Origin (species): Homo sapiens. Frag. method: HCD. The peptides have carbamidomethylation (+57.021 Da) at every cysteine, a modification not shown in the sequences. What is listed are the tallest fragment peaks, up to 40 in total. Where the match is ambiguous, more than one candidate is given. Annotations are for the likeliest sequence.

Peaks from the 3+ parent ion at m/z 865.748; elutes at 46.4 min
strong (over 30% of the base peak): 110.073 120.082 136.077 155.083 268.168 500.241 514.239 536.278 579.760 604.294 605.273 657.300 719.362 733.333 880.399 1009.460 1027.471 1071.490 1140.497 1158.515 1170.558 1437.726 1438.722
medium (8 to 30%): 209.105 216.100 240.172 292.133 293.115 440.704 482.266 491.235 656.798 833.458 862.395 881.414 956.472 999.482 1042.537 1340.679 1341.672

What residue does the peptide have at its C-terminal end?
Tyrosine, symbol Y.

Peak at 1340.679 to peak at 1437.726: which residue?
gap=97.047; residue=proline (P); residue mass=97.053

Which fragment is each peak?
immonium H 110.073
immonium F 120.082
immonium Y 136.077
PG internal 155.083
HA internal 209.105
SQ internal 216.100
PGL internal 268.168
y2-H2O 292.133
y2-NH3 293.115
b7^2 440.704
PGLVD internal 482.266
b8^2 514.239
b9^2 579.760
b5 604.294
y5 605.273
b11^2 656.798
y13^2 719.362
b6 733.333
b7-H2O 862.395
b7 880.399
y8 956.472
a8 999.482
b8-H2O 1009.460
b8 1027.471
y9 1071.490
b9-H2O 1140.497
b9 1158.515
y10 1170.558
y12 1340.679
y12 M+1 1341.672
y13 1437.726
y13 M+1 1438.722

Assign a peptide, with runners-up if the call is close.
ELSHHEFFMPGLVDTHIHASQY
Estimated confidence: confident, 99%
Close rivals: none found

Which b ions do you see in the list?
b5, b6, b7, b8, b9 and b11.

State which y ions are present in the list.
y5, y8, y9, y10, y12 and y13.

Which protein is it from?
Guanine deaminase (GDA, Q9Y2T3), residues 67 to 88.